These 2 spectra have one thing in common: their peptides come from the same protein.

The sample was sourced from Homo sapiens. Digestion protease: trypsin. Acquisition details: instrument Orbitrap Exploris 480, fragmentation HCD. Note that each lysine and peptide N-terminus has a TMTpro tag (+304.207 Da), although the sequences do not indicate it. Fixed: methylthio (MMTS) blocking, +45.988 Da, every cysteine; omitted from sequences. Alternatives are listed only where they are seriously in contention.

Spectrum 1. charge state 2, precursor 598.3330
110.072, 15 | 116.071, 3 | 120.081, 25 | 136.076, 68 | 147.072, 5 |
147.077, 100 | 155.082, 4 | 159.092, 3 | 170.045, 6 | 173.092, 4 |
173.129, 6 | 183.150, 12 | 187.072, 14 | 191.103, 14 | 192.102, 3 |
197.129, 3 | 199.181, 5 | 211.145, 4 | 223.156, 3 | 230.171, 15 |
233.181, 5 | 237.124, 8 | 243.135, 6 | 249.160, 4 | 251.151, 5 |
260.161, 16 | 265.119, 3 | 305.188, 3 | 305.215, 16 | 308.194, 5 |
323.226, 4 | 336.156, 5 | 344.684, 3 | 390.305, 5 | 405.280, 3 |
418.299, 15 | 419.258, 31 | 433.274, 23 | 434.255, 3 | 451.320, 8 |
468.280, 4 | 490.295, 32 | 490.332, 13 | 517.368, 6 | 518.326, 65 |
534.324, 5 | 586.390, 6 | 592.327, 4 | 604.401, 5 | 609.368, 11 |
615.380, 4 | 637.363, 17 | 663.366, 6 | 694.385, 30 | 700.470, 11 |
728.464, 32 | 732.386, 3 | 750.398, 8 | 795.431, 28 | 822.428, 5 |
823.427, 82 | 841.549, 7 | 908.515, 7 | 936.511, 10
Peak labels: 147.077 y1 | 260.161 y2 | 433.274 b1 | 490.295 b2 | 637.363 b3 | 694.385 b4 | 823.427 b5 | 936.511 b6 | 243.135 y2-NH3 | 405.280 a1 | 609.368 a3 | 795.431 a5 | 908.515 a6 | 120.081 immonium F | 305.215 whole tag
Peptide call: QGFGELLQ
Certainty: 0.99
Alternatives: nothing close

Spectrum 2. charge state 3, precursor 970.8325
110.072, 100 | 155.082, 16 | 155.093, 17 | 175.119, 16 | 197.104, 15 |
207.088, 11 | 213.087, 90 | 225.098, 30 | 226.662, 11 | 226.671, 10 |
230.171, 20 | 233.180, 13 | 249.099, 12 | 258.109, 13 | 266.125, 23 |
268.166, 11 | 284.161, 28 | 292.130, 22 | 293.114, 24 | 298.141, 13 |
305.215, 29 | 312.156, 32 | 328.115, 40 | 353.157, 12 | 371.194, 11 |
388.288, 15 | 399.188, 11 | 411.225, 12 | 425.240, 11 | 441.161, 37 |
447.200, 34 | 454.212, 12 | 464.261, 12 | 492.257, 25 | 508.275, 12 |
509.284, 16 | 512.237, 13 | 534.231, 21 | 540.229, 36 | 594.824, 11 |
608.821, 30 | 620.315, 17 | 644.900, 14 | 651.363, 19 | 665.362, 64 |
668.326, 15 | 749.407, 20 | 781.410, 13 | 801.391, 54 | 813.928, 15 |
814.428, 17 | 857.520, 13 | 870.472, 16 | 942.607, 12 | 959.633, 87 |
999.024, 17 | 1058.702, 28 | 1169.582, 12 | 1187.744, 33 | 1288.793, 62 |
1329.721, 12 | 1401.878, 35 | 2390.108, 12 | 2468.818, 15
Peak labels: 447.200 y3 | 534.231 y4 | 801.391 y7 | 454.212 b1 | 608.821 b5^2 | 1329.721 b6 | 665.362 b6^2 | 749.407 b8^2 | 813.928 b9^2 | 870.472 b10^2 | 999.024 b12^2 | 292.130 y2-H2O | 293.114 y2-NH3 | 268.166 int(LPG) | 298.141 int(PAE) | 353.157 int(SHQ) | 371.194 int(ELQ) | 411.225 int(LPAE) | 492.257 int(PGLSH) | 620.315 int(PGLSHQ) | 668.326 int(PAELQE) | 110.072 immonium H | 305.215 whole tag | 814.428 b9^2 13C
Peptide call: CSENKLPAELQELPGLSHQY
Certainty: 0.99
Alternatives: nothing close

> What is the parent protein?
DNA repair nuclease/redox regulator APEX1 (APEX1, P27695).

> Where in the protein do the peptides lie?
CSENKLPAELQELPGLSHQY (99-118), QGFGELLQ (238-245).

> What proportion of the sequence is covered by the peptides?
In residues: 28 of 318, or 9%.